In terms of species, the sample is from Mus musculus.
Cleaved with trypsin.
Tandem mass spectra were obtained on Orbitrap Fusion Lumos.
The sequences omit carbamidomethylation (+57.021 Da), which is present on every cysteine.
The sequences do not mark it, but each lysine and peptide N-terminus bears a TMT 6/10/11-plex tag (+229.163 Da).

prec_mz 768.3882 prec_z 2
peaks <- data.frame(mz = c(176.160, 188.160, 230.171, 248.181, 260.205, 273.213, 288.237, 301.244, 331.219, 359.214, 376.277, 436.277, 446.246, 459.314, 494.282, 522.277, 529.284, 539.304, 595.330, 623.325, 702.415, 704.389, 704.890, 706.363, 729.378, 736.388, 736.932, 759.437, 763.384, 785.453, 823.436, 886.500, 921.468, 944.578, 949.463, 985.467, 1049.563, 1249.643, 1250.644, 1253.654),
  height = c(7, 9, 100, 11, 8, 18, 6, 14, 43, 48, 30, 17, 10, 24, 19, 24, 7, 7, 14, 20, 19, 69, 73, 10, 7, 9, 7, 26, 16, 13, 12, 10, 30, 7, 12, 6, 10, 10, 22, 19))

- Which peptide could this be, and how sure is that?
  EYTM(ox)GWM(ox)K
Conf.: 0.99

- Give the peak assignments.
  230.171 [intact tag], 331.219 [a1+], 359.214 [b1+], 376.277 [y1+], 459.314 [y2-CH4SO+], 494.282 [a2+], 522.277 [b2+], 595.330 [a3+], 623.325 [b3+], 702.415 [y4-CH4SO+], 706.363 [b4-CH4SO+], 736.388 [precursor-CH4SO++], 763.384 [b5-CH4SO+], 949.463 [b6-CH4SO+]

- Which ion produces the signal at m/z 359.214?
  Ion: b1+. m/z: 359.214. Corresponds to the first residue (E), charge 1+.

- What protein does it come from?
  NAD-dependent protein deacetylase sirtuin-2 (Sirt2, Q8VDQ8), residues 203 to 210.